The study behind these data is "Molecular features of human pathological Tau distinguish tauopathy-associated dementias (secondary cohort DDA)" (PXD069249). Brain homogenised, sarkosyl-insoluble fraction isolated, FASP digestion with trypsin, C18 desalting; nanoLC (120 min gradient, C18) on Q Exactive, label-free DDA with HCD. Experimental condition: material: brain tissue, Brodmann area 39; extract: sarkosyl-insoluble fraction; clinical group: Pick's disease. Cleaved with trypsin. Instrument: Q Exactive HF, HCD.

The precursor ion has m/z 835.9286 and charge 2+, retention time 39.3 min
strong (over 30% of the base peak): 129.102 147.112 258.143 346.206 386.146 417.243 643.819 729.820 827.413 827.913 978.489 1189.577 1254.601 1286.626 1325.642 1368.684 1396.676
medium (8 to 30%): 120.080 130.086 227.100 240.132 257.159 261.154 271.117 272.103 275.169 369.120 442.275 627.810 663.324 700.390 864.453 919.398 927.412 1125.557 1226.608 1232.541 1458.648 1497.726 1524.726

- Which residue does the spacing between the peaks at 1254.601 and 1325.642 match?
  Observed difference: 71.041. Matching residue: alanine (A). Residue mass: 71.037.

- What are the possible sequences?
  AATSRYTLNFEAAQK 0.99

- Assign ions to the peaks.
  147.112 (y1); 275.169 (y2); 346.206 (y3); 417.243 (y4); 864.453 (b8); 978.489 (b9); 1125.557 (b10); 1254.601 (b11); 627.810 (b11^2+); 1325.642 (b12); 663.324 (b12^2+); 1396.676 (b13); 1524.726 (b14); 129.102 (y1-H2O); 130.086 (y1-NH3); 257.159 (y2-H2O); 258.143 (y2-NH3); 1226.608 (a11); 1368.684 (a13); 827.413 (parent-NH3^2+); 120.080 (imm(F)); 827.913 (parent-NH3^2+ 13C)

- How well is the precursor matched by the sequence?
  The error is +0.2 ppm relative to the theoretical m/z of 835.9285.

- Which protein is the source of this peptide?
  Versican core protein (VCAN, P13611), residues 156 to 170.

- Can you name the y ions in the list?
  y1, y2, y3 and y4.

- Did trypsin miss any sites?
  The peptide has 1, after R5.